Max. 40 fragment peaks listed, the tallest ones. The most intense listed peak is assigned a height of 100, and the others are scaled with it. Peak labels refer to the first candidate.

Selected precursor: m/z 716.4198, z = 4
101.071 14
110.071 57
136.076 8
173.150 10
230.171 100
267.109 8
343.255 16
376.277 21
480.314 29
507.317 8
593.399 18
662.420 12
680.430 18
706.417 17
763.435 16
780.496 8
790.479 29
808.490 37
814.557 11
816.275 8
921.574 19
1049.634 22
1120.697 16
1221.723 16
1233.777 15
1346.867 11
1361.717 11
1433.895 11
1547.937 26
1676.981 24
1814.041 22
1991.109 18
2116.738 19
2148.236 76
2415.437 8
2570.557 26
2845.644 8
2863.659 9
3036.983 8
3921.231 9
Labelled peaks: 376.277 -> y1, 507.317 -> y2, 706.417 -> y4, 763.435 -> y5, 1120.697 -> y6, 1233.777 -> y7, 1346.867 -> y8, 1433.895 -> y9, 1547.937 -> y10, 1676.981 -> y11, 1814.041 -> y12, 343.255 -> b1, 480.314 -> b2, 593.399 -> b3, 680.430 -> b4, 808.490 -> b5, 921.574 -> b6, 1049.634 -> b7, 662.420 -> b4-H2O, 790.479 -> b5-H2O, 780.496 -> a5, 267.109 -> int HE, 101.071 -> Q immonium, 110.071 -> H immonium, 230.171 -> tag ion
Top candidate: [+229.1629]-LHISQLQHENSILK[+229.1629]GAQMK[+229.1629] (very strong, 99%)
Modifications: a TMT 6/10/11-plex tag on the N-terminus, a TMT 6/10/11-plex tag on K14 and a TMT 6/10/11-plex tag on K19 | Molecular formula: C118[13C]12H219N32[15N]3O34S | Calculated mass: 2861.6518 Da | Precursor error: -0.6 ppm | Cleavages seen: 17 of 18 | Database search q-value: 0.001 | Species: Homo sapiens

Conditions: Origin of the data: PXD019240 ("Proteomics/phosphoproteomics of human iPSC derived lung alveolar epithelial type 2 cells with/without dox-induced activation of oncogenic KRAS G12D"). Species: Homo sapiens. Recorded for this sample: strain: iPSC line with NKX2-1 GFP and SFTPC tdTomato reporters; material: iPSC-derived alveolar epithelial type 2 cells; genotype: doxycycline-inducible KRAS G12D in AAVS1; extract: whole proteome; tmt mix: doxycycline vs vehicle. Proteolysis: trypsin. Run on Q Exactive HF-X. Where isotope peaks gave a fragment's charge, it was converted to its singly charged m/z.